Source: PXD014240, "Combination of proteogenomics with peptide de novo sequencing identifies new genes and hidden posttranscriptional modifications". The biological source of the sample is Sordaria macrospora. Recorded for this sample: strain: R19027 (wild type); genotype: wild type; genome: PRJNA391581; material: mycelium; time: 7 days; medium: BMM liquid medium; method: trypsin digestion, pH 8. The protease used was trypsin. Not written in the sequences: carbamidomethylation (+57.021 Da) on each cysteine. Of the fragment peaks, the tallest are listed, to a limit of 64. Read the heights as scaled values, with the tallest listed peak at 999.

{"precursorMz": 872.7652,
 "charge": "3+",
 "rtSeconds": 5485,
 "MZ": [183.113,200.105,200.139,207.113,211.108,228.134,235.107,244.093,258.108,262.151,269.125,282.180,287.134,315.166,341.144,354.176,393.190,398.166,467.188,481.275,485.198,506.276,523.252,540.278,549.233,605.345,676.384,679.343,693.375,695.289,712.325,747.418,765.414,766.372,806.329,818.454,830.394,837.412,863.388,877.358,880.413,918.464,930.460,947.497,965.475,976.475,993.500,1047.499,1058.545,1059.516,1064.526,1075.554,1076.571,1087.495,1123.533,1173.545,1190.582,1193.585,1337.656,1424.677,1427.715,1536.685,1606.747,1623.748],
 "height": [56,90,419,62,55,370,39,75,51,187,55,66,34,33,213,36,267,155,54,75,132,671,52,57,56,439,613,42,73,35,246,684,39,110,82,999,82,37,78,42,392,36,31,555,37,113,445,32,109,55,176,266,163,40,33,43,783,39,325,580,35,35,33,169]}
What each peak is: a2 = 200.139, int SF-CO = 207.113, b2-NH3 = 211.108, b2 = 228.134, int SF = 235.107, int DQ = 244.093, int QE = 258.108, y2 = 262.151, int AQS-H2O = 269.125, int PAI = 282.180, int AQS = 287.134, b3 = 315.166, int PAGD = 341.144, b4-H2O = 354.176, y3 = 393.190, int PAIAQ = 481.275, y4 = 506.276, b6-NH3 = 523.252, b6 = 540.278, y5 = 605.345, y6 = 676.384, b8 = 712.325, y7 = 747.418, y8 = 818.454, b10-NH3 = 863.388, b10 = 880.413, y9 = 947.497, b11-NH3 = 976.475, b11 = 993.500, b12 = 1064.526, y10 = 1075.554, y11 = 1190.582, y12 = 1337.656, y13 = 1424.677, y15-NH3 = 1606.747
Hits:
#1 NLSGPAGDPAIAQSFDQEAAAVLMSR (99%)
Chemical formula: C111H178N32O39S; Explained intensity: 83%; Bond coverage: 19 of 25; Source protein: Protein transport protein SEC23 (SMACR_04008, A0A8S8ZPE0); Protein's organism: Sordaria macrospora; Neutral mass: 2615.274 Da; Order not shown by the fragments: N1-L2, G4-A6, G7-D8, P9-A10, S25-R26